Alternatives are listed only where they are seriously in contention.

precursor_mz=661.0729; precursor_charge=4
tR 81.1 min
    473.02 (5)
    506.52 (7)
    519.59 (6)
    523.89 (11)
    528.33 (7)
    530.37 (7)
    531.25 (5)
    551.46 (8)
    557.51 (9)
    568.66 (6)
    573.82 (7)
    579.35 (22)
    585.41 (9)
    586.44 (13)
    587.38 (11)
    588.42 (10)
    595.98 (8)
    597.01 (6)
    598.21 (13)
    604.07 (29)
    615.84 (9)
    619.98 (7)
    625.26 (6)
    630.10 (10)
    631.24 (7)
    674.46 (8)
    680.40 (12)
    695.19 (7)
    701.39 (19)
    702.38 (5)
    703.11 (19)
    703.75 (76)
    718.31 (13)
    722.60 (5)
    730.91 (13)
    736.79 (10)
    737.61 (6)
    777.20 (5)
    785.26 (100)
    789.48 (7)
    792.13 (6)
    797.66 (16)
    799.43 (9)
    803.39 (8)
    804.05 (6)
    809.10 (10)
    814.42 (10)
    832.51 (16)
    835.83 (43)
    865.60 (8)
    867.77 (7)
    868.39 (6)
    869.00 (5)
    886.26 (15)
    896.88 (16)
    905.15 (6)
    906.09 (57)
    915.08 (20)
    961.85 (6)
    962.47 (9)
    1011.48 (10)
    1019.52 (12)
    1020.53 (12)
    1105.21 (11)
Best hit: SKSIGIDLGTTYSC[+57.0215]VGHFSNNRVE
Confidence: 0.99
Elemental formula: C112H177N33O39S | Calculated monoisotopic mass: 2640.2602 Da | Mass error: +0.9 ppm | Intensity explained: 39% | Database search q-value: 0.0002 | Measured neutral mass: 2640.262 Da
Marked peaks: y13++ (785.26) | y12++ (703.75) | y14++ (835.83) | b7+ (701.39) | y15++ (886.26) | y6+ (718.31) | b6+ (586.44) | y13+++ (523.89) | b8+ (814.42) | y14+++ (557.51) | y7+ (865.60) | y9++ (530.37) | b15++ (792.13) | b7+ isotope (702.38)

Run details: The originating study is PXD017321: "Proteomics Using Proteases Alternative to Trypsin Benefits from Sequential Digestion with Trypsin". The sample was prepared from Schizosaccharomyces pombe OY26. Sample details: strain: oy26; material: whole cell lysate; extract: in-gel digest with GluC. The peptides come from proteins digested with Glu-C. Run on LTQ Orbitrap Elite, fragmented with CID. Low-resolution MS/MS; allow 0.5 m/z on fragment masses.